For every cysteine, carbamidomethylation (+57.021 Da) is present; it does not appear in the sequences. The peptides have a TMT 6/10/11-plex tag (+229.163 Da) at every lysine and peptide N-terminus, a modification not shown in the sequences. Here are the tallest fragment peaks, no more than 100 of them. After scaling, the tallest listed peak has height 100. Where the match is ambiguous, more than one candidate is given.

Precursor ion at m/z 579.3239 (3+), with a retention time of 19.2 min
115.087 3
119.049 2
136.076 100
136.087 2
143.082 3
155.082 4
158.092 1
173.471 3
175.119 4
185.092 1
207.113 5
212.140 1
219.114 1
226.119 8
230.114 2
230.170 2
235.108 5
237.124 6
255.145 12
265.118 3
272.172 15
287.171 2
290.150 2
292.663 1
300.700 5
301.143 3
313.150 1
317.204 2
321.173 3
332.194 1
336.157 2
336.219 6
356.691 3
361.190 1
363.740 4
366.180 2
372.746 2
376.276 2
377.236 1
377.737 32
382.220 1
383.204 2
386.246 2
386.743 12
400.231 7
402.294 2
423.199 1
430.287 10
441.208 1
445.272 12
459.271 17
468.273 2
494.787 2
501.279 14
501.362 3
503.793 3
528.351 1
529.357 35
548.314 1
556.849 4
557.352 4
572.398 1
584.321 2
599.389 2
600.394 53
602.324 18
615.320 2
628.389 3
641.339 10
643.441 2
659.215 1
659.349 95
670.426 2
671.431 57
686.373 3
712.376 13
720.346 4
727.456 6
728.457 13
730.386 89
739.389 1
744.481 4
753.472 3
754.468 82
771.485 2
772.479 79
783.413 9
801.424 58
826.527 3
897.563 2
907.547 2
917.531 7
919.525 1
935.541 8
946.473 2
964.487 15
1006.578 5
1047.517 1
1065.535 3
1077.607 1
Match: SLVAATYAAGTTQPR
P(correct): 99%
Calculated monoisotopic mass: 1734.9467 Da; Precursor error: +1.8 ppm; Intensity explained: 82%; Cleavages seen: 14 of 14; Species: Chlamydomonas reinhardtii
Annotation: 175.119 [y1]; 272.172 [y2]; 400.231 [y3]; 501.279 [y4]; 602.324 [y5]; 659.349 [y6]; 730.386 [y7]; 801.424 [y8]; 964.487 [y9]; 1065.535 [y10]; 317.204 [b1]; 430.287 [b2]; 529.357 [b3]; 600.394 [b4]; 671.431 [b5]; 772.479 [b6]; 935.541 [b7]; 1006.578 [b8]; 1077.607 [b9]; 158.092 [y1-17]; 255.145 [y2-17]; 382.220 [y3-18]; 383.204 [y3-17]; 584.321 [y5-18]; 292.663 [y5-18^2]; 641.339 [y6-18]; 321.173 [y6-18^2]; 712.376 [y7-18]; 356.691 [y7-18^2]; 783.413 [y8-18]; 946.473 [y9-18]; 1047.517 [y10-18]; 754.468 [b6-18]; 917.531 [b7-18]; 402.294 [a2]; 501.362 [a3]; 572.398 [a4]; 744.481 [a6]; 907.547 [a7]; 115.087 [internal-AA-28]; 143.082 [internal-AA]; 207.113 [internal-YA-28]; 226.119 [internal-QP]; 230.114 [internal-TQ]; 235.108 [internal-YA]; 237.124 [internal-TY-28]; 265.118 [internal-TY]; 336.157 [internal-ATY]; 136.076 [imm. Y]; 230.170 [whole tag]

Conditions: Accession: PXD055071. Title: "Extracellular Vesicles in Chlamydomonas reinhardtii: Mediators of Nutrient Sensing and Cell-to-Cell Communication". Sample species: Chlamydomonas reinhardtii. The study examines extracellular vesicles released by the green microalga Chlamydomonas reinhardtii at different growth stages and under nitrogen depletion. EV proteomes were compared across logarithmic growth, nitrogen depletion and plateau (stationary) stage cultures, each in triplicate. Sample details: material: extracellular vesicles from culture medium. The proteins were cleaved with trypsin. How were the spectra acquired? On Orbitrap Fusion, using HCD.